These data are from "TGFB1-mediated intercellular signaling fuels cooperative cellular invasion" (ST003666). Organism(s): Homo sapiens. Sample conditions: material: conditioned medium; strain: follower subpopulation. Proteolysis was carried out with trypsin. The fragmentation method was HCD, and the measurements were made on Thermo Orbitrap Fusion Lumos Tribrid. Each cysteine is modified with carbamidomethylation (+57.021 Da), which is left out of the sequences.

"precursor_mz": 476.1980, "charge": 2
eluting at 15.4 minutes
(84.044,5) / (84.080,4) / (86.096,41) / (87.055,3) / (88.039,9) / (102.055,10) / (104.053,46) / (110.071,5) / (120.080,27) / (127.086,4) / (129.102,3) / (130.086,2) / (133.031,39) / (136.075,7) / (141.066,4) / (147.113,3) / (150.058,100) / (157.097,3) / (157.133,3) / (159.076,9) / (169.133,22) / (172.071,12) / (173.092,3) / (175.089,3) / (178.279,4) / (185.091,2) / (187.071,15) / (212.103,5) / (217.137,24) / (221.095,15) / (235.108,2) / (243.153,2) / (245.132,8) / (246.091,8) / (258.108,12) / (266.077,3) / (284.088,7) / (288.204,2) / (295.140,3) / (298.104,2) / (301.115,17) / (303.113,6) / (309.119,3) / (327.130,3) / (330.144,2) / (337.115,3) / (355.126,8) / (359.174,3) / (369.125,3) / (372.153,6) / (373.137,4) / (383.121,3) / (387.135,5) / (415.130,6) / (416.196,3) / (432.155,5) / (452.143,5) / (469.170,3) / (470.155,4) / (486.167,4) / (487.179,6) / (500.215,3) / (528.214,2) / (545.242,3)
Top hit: IMNGEADAM
Estimated confidence: firm
PTMs: none
Molecular formula: C37H62N10O15S2
Calculated mass: 950.3838 Da
Mass error: -2.4 ppm
Bond coverage: 6 of 8
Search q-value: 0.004
Protein: Serotransferrin (TF, P02787)
Residues: 400-408
Measured neutral mass: 950.381 Da
Termini: one end was not made by the enzyme
Order not fixed by the main ion series: I1-M2, A6-D7
Ions assigned: y1 = 150.058, y2 = 221.095, b2 = 245.132, b3 = 359.174, b4 = 416.196, b5 = 545.242, b5-NH3 = 528.214, a2 = 217.137, int(GE-CO) = 159.076, int(NG) = 172.071, int(GE) = 187.071, int(MN) = 246.091, int(GEA) = 258.108, int(NGE) = 301.115, int(MNG) = 303.113, int(NGEA) = 372.153, int(GEAD) = 373.137, int(MNGE) = 432.155, immonium E-H2O = 84.044, immonium L/I = 86.096, immonium N = 87.055, immonium D = 88.039, immonium E = 102.055, immonium M = 104.053